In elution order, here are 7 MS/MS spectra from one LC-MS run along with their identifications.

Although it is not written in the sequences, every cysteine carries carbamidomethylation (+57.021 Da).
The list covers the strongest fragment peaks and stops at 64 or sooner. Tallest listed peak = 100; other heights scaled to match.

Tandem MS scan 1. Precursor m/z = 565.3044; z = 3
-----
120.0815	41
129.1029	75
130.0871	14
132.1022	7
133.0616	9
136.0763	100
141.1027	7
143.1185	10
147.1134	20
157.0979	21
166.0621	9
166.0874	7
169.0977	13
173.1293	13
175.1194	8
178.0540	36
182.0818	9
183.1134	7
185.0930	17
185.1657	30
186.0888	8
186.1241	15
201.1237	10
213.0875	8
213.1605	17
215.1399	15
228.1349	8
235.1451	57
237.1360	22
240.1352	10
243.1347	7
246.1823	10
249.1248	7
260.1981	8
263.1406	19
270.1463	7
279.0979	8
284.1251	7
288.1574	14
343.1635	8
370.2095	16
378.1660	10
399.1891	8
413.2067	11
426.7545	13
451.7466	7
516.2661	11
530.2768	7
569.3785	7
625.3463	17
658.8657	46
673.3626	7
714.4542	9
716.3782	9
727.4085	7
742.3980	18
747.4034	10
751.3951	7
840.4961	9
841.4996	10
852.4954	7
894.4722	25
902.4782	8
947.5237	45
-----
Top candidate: VYDPSGKPVTNEFIK (highly likely)
Mass error: +11.3 ppm
Explained intensity: 45%
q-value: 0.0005
Termini: one end was not made by the enzyme
Order not shown by the fragments: V1-Y2, P4-K7, P8-V9, T10-F13
Annotation:
-----
120.0815	41 imm F
129.1029	75 y1-H2O
130.0871	14 y1-NH3
132.1022	7 unassigned
133.0616	9 unassigned
136.0763	100 imm Y
141.1027	7 unassigned
143.1185	10 unassigned
147.1134	20 y1
157.0979	21 unassigned
166.0621	9 unassigned
166.0874	7 unassigned
169.0977	13 unassigned
173.1293	13 unassigned
175.1194	8 unassigned
178.0540	36 unassigned
182.0818	9 unassigned
183.1134	7 unassigned
185.0930	17 unassigned
185.1657	30 unassigned
186.0888	8 unassigned
186.1241	15 unassigned
201.1237	10 unassigned
213.0875	8 unassigned
213.1605	17 unassigned
215.1399	15 unassigned
228.1349	8 unassigned
235.1451	57 a2
237.1360	22 unassigned
240.1352	10 unassigned
243.1347	7 unassigned
246.1823	10 unassigned
249.1248	7 unassigned
260.1981	8 y2
263.1406	19 b2
270.1463	7 unassigned
279.0979	8 unassigned
284.1251	7 unassigned
288.1574	14 unassigned
343.1635	8 unassigned
370.2095	16 internal PSGK
378.1660	10 b3
399.1891	8 unassigned
413.2067	11 unassigned
426.7545	13 unassigned
451.7466	7 unassigned
516.2661	11 unassigned
530.2768	7 unassigned
569.3785	7 unassigned
625.3463	17 unassigned
658.8657	46 y12 2+
673.3626	7 unassigned
714.4542	9 unassigned
716.3782	9 y13 2+
727.4085	7 unassigned
742.3980	18 unassigned
747.4034	10 unassigned
751.3951	7 y6
840.4961	9 unassigned
841.4996	10 unassigned
852.4954	7 unassigned
894.4722	25 unassigned
902.4782	8 unassigned
947.5237	45 y8
-----

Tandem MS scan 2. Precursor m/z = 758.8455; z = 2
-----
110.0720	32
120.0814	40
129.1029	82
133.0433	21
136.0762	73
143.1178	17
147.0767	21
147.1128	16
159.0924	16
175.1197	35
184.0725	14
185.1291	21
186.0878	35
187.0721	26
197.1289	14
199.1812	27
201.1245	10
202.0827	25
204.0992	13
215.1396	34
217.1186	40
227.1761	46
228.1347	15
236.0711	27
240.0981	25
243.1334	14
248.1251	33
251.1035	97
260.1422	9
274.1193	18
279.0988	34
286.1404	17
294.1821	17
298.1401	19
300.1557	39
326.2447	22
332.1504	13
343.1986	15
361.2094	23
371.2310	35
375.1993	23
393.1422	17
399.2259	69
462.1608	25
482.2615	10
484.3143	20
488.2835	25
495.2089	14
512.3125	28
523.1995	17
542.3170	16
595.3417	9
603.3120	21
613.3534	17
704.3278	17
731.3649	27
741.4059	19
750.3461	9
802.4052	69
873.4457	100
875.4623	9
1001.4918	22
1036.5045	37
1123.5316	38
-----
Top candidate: DYNSYAAQDIAER as its M+1 isotope (almost certain)
Explained intensity: 37%
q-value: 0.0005
Order not shown by the fragments: D1-Y2, A11-E12
Annotation:
-----
110.0720	32 unassigned
120.0814	40 unassigned
129.1029	82 unassigned
133.0433	21 unassigned
136.0762	73 imm Y
143.1178	17 unassigned
147.0767	21 unassigned
147.1128	16 unassigned
159.0924	16 unassigned
175.1197	35 y1
184.0725	14 unassigned
185.1291	21 unassigned
186.0878	35 unassigned
187.0721	26 unassigned
197.1289	14 unassigned
199.1812	27 unassigned
201.1245	10 unassigned
202.0827	25 unassigned
204.0992	13 unassigned
215.1396	34 unassigned
217.1186	40 unassigned
227.1761	46 unassigned
228.1347	15 unassigned
236.0711	27 unassigned
240.0981	25 unassigned
243.1334	14 unassigned
248.1251	33 unassigned
251.1035	97 a2
260.1422	9 unassigned
274.1193	18 unassigned
279.0988	34 b2
286.1404	17 unassigned
294.1821	17 unassigned
298.1401	19 unassigned
300.1557	39 internal DIA
326.2447	22 unassigned
332.1504	13 unassigned
343.1986	15 unassigned
361.2094	23 unassigned
371.2310	35 unassigned
375.1993	23 y3
393.1422	17 b3
399.2259	69 unassigned
462.1608	25 b4-H2O
482.2615	10 unassigned
484.3143	20 unassigned
488.2835	25 y4
495.2089	14 unassigned
512.3125	28 unassigned
523.1995	17 unassigned
542.3170	16 unassigned
595.3417	9 unassigned
603.3120	21 y5
613.3534	17 unassigned
704.3278	17 unassigned
731.3649	27 y6
741.4059	19 unassigned
750.3461	9 unassigned
802.4052	69 y7
873.4457	100 y8
875.4623	9 unassigned
1001.4918	22 unassigned
1036.5045	37 y9
1123.5316	38 y10
-----

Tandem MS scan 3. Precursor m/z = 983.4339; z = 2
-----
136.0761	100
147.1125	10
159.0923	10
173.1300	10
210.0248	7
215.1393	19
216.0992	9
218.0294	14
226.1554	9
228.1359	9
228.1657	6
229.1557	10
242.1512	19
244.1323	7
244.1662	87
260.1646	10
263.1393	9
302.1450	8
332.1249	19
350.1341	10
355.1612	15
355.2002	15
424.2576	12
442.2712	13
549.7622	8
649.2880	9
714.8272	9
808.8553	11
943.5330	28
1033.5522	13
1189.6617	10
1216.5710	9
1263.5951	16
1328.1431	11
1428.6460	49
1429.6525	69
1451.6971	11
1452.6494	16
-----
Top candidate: DSFYGMCCPEKFPTPK as its M+2 isotope (highly likely)
Explained intensity: 45%
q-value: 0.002
Order not shown by the fragments: D1-F3, Y4-M6, P9-F12, P13-T14
Annotation:
-----
136.0761	100 imm Y
147.1125	10 y1
159.0923	10 unassigned
173.1300	10 unassigned
210.0248	7 unassigned
215.1393	19 unassigned
216.0992	9 unassigned
218.0294	14 unassigned
226.1554	9 y2-H2O
228.1359	9 unassigned
228.1657	6 unassigned
229.1557	10 unassigned
242.1512	19 unassigned
244.1323	7 unassigned
244.1662	87 y2
260.1646	10 unassigned
263.1393	9 unassigned
302.1450	8 unassigned
332.1249	19 b3-H2O
350.1341	10 b3
355.1612	15 unassigned
355.2002	15 internal PEK
424.2576	12 y4-H2O
442.2712	13 y4
549.7622	8 unassigned
649.2880	9 unassigned
714.8272	9 unassigned
808.8553	11 unassigned
943.5330	28 y8
1033.5522	13 unassigned
1189.6617	10 unassigned
1216.5710	9 unassigned
1263.5951	16 y10
1328.1431	11 unassigned
1428.6460	49 unassigned
1429.6525	69 unassigned
1451.6971	11 unassigned
1452.6494	16 unassigned
-----

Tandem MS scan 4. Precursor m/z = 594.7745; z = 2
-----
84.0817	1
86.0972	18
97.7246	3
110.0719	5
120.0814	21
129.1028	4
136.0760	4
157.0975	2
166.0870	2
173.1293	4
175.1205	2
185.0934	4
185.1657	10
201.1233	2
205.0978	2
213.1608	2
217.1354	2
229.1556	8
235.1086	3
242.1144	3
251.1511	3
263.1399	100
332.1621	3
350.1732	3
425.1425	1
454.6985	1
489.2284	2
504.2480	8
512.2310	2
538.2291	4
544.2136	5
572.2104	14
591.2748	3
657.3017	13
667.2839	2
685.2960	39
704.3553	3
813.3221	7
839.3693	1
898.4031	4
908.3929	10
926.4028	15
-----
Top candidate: FGDDHIPGSPF (almost certain)
Mass error: +8.2 ppm
Explained intensity: 81%
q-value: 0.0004
Termini: one end was not made by the enzyme
Order not shown by the fragments: F1-G2, D3-H5, P7-G8
Annotation:
-----
84.0817	1 unassigned
86.0972	18 imm L/I
97.7246	3 unassigned
110.0719	5 imm H
120.0814	21 imm F
129.1028	4 unassigned
136.0760	4 unassigned
157.0975	2 internal SP-CO
166.0870	2 y1
173.1293	4 unassigned
175.1205	2 unassigned
185.0934	4 internal SP
185.1657	10 unassigned
201.1233	2 unassigned
205.0978	2 b2
213.1608	2 unassigned
217.1354	2 unassigned
229.1556	8 unassigned
235.1086	3 unassigned
242.1144	3 internal PGS
251.1511	3 internal HI
263.1399	100 y2
332.1621	3 y3-H2O
350.1732	3 y3
425.1425	1 internal GDDH
454.6985	1 b9-H2O 2+
489.2284	2 unassigned
504.2480	8 y5
512.2310	2 b10 2+
538.2291	4 unassigned
544.2136	5 a5
572.2104	14 b5
591.2748	3 unassigned
657.3017	13 a6
667.2839	2 b6-H2O
685.2960	39 b6
704.3553	3 unassigned
813.3221	7 unassigned
839.3693	1 b8
898.4031	4 a9
908.3929	10 b9-H2O
926.4028	15 b9
-----

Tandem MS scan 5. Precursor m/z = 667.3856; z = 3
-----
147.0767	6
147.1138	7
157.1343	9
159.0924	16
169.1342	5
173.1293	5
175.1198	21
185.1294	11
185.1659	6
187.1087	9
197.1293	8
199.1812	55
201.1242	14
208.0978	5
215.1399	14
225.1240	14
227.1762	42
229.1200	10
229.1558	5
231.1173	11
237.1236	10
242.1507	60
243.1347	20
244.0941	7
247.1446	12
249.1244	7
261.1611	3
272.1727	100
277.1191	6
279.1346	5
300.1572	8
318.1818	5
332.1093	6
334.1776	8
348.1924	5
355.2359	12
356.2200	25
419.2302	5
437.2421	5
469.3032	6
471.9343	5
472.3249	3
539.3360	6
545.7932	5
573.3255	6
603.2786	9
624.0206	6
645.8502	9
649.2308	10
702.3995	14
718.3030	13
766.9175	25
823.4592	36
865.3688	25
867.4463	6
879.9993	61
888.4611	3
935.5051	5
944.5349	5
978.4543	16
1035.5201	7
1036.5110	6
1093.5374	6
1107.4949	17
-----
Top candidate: LQLLEIISGERLPHPER (highly likely)
Mass error: +6.7 ppm
Explained intensity: 32%
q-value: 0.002
Termini: one end was not made by the enzyme
Order not shown by the fragments: L1-Q2, I7-S8, G9-E16
Annotation:
-----
147.0767	6 unassigned
147.1138	7 unassigned
157.1343	9 unassigned
159.0924	16 unassigned
169.1342	5 unassigned
173.1293	5 unassigned
175.1198	21 y1
185.1294	11 unassigned
185.1659	6 unassigned
187.1087	9 unassigned
197.1293	8 unassigned
199.1812	55 unassigned
201.1242	14 unassigned
208.0978	5 unassigned
215.1399	14 unassigned
225.1240	14 b2-NH3
227.1762	42 unassigned
229.1200	10 unassigned
229.1558	5 unassigned
231.1173	11 unassigned
237.1236	10 unassigned
242.1507	60 b2
243.1347	20 unassigned
244.0941	7 unassigned
247.1446	12 unassigned
249.1244	7 unassigned
261.1611	3 unassigned
272.1727	100 unassigned
277.1191	6 unassigned
279.1346	5 unassigned
300.1572	8 unassigned
318.1818	5 unassigned
332.1093	6 unassigned
334.1776	8 unassigned
348.1924	5 unassigned
355.2359	12 b3
356.2200	25 internal LLE
419.2302	5 unassigned
437.2421	5 unassigned
469.3032	6 internal LLEI
471.9343	5 unassigned
472.3249	3 unassigned
539.3360	6 unassigned
545.7932	5 y9 2+
573.3255	6 unassigned
603.2786	9 unassigned
624.0206	6 unassigned
645.8502	9 y11 2+
649.2308	10 unassigned
702.3995	14 y12 2+
718.3030	13 unassigned
766.9175	25 y13 2+
823.4592	36 y14 2+
865.3688	25 unassigned
867.4463	6 unassigned
879.9993	61 y15 2+
888.4611	3 unassigned
935.5051	5 unassigned
944.5349	5 unassigned
978.4543	16 unassigned
1035.5201	7 unassigned
1036.5110	6 unassigned
1093.5374	6 unassigned
1107.4949	17 unassigned
-----

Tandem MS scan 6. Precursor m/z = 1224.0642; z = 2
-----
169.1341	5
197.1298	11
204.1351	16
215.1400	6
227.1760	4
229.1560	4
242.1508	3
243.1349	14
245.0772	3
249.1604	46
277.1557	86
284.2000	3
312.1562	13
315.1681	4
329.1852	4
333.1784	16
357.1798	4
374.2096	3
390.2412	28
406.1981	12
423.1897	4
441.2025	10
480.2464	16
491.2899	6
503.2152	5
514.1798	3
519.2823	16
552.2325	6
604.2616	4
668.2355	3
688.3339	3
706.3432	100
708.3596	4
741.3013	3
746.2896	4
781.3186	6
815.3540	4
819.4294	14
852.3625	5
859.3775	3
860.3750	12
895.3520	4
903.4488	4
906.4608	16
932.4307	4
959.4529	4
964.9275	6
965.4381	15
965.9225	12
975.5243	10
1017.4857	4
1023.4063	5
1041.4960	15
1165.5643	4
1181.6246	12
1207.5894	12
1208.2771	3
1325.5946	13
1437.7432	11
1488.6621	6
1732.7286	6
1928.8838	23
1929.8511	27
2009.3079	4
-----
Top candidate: YLIEPVDEYCMQSLPEFEGK (almost certain)
Mass error: +2.7 ppm
Explained intensity: 66%
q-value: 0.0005
Termini: one end was not made by the enzyme
Order not shown by the fragments: Y1-L2, P5-V6, D7-E8, M11-Q12, P15-E16, G19-K20
Annotation:
-----
169.1341	5 internal PV-CO
197.1298	11 internal PV
204.1351	16 y2
215.1400	6 internal IE-CO
227.1760	4 internal LI
229.1560	4 unassigned
242.1508	3 unassigned
243.1349	14 internal IE
245.0772	3 internal DE
249.1604	46 a2
277.1557	86 b2
284.2000	3 unassigned
312.1562	13 internal PVD
315.1681	4 y3-H2O
329.1852	4 internal QSL
333.1784	16 y3
357.1798	4 unassigned
374.2096	3 unassigned
390.2412	28 b3
406.1981	12 unassigned
423.1897	4 unassigned
441.2025	10 internal EPVD
480.2464	16 y4
491.2899	6 a4
503.2152	5 internal PEFE
514.1798	3 unassigned
519.2823	16 b4
552.2325	6 unassigned
604.2616	4 internal PVDEY
668.2355	3 unassigned
688.3339	3 y6-H2O
706.3432	100 y6
708.3596	4 unassigned
741.3013	3 unassigned
746.2896	4 unassigned
781.3186	6 unassigned
815.3540	4 unassigned
819.4294	14 y7
852.3625	5 unassigned
859.3775	3 unassigned
860.3750	12 unassigned
895.3520	4 unassigned
903.4488	4 unassigned
906.4608	16 y8
932.4307	4 unassigned
959.4529	4 unassigned
964.9275	6 y16 2+
965.4381	15 unassigned
965.9225	12 unassigned
975.5243	10 unassigned
1017.4857	4 y9-NH3
1023.4063	5 unassigned
1041.4960	15 unassigned
1165.5643	4 y10
1181.6246	12 unassigned
1207.5894	12 unassigned
1208.2771	3 unassigned
1325.5946	13 y11
1437.7432	11 unassigned
1488.6621	6 y12
1732.7286	6 y14
1928.8838	23 unassigned
1929.8511	27 unassigned
2009.3079	4 unassigned
-----

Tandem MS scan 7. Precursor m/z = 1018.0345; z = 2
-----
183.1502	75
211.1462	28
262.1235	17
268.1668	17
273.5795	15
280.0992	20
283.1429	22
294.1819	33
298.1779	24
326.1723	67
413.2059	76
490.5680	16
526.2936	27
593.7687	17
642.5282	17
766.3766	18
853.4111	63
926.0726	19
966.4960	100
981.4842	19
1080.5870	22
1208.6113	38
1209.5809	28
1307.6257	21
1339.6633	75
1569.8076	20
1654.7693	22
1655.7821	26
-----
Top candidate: VAPLSDIMEILSEDTFVR (highly likely)
Mass error: +9.9 ppm
Explained intensity: 46%
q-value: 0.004
Termini: one end was not made by the enzyme
Order not shown by the fragments: V1-P3, L4-I7, E9-I10, E13-R18
Annotation:
-----
183.1502	75 unassigned
211.1462	28 unassigned
262.1235	17 unassigned
268.1668	17 b3
273.5795	15 unassigned
280.0992	20 unassigned
283.1429	22 unassigned
294.1819	33 unassigned
298.1779	24 internal PLS
326.1723	67 unassigned
413.2059	76 internal PLSD
490.5680	16 unassigned
526.2936	27 internal PLSDI
593.7687	17 unassigned
642.5282	17 unassigned
766.3766	18 y6
853.4111	63 y7
926.0726	19 unassigned
966.4960	100 y8
981.4842	19 unassigned
1080.5870	22 unassigned
1208.6113	38 y10
1209.5809	28 unassigned
1307.6257	21 unassigned
1339.6633	75 y11
1569.8076	20 unassigned
1654.7693	22 unassigned
1655.7821	26 unassigned
-----

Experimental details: Taxon: Nematostella vectensis. The study asks how abiotic stress affects venom (toxin) production in the sea anemone Nematostella vectensis from populations along a latitudinal cline. For proteomics, female polyps from a Massachusetts and a North Carolina population were exposed to a combined stress (heat, salinity, UV) or kept at control conditions, and their proteomes were compared by label-free quantification, with control and stress samples run in pairs and technical triplicates. Conditions of this sample: material: whole polyps (3 females pooled); strain: North Carolina population; treatment: control (20 °C, normal conditions). The protease here was trypsin. Instrument: Q Exactive, HCD.